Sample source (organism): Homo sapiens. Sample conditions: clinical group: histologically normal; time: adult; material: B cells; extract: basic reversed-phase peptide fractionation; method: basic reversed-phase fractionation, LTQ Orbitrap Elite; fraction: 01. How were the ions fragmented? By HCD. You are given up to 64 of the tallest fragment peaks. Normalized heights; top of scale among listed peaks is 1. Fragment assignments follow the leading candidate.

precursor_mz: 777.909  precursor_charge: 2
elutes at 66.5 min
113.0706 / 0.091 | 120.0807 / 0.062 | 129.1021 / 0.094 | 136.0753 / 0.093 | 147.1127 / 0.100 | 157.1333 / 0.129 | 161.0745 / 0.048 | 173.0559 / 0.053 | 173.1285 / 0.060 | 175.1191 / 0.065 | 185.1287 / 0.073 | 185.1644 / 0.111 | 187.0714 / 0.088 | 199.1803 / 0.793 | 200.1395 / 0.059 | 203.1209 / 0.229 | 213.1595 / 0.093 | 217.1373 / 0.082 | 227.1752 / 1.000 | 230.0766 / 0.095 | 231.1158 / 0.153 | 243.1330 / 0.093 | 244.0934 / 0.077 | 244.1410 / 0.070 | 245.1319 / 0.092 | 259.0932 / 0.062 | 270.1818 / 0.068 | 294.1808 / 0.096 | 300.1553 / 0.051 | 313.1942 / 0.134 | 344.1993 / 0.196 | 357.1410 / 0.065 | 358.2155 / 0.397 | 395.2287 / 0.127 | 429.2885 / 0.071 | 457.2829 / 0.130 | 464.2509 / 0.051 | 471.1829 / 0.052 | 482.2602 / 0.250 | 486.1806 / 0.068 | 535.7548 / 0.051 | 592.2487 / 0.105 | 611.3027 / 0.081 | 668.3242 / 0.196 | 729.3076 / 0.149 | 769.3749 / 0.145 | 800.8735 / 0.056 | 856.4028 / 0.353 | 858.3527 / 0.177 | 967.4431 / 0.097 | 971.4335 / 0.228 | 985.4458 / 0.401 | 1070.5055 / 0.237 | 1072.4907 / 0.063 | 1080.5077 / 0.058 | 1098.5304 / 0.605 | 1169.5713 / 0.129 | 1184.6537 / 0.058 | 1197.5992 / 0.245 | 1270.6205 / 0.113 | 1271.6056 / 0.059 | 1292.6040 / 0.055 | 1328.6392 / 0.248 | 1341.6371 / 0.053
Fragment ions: b2 = 227.1752; a2 = 199.1803; y10 = 1098.5304; y9 = 985.4458; b3 = 358.2155; y8 = 856.4028; y4 = 482.2602; y12 = 1328.6392; y11 = 1197.5992; MV-CO internal = 203.1209; IMV internal = 344.1993; y6 = 668.3242; MV internal = 231.1158; y7 = 769.3749; b4 = 457.2829; y3 = 395.2287; VL-CO internal = 185.1644; y1 = 147.1127; y9-H2O = 967.4431; y2 = 294.1808; y1-H2O = 129.1021; VL internal = 213.1595; LE internal = 243.1330; IM internal = 245.1319; GE internal = 187.0714; IM-CO internal = 217.1373; y5 = 611.3027; a4 = 429.2885; F immonium = 120.0807; y4-H2O = 464.2509
Match: IIMVLESTGESTFK
Assignment confidence: near certain, 99%
Mods: none
Elemental formula: C69H115N15O23S
Theoretical neutral mass: 1553.8011 Da
Intensity explained: 69%
Species: Homo sapiens
Measured neutral mass: 1553.803 Da
Residues whose order the peaks leave open: none